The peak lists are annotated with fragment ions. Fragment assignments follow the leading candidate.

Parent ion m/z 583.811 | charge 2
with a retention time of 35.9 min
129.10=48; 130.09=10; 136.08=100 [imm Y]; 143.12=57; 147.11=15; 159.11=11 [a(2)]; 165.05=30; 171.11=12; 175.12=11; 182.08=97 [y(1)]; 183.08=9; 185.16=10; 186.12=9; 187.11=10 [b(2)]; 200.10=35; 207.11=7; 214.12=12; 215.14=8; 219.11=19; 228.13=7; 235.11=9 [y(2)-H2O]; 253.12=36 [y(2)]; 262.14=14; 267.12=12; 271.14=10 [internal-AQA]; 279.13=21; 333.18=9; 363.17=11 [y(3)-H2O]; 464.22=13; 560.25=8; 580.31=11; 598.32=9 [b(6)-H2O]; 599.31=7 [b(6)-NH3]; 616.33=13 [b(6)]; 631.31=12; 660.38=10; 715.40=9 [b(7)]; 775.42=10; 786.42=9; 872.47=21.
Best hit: VSTTLNVAQAY [good]
Modified residues: none; Elemental formula: C51H83N13O18; Calculated mass: 1165.5979 Da; Matched intensity: 42%; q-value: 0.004; Protein match: Unconventional myosin-Ib (MYO1B, O43795); Residues: 336-346; Measured neutral mass: 1165.607 Da

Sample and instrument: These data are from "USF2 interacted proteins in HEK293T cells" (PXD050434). Source species: Homo sapiens. GFP-USF2 overexpressed in HEK293T; GFP-Trap magnetic bead pull-down; eluates purified and analysed by LC-MS/MS on an Orbitrap Exploris 240. Conditions of this sample: strain: HEK293T; material: cells; genotype: overexpression of GFP-USF2; treatment: GFP-Trap pull-down (bait GFP-USF2); extract: GFP-Trap eluate. For digestion, trypsin was used. Peptides were fragmented with HCD and the spectra were recorded on Orbitrap Exploris 240.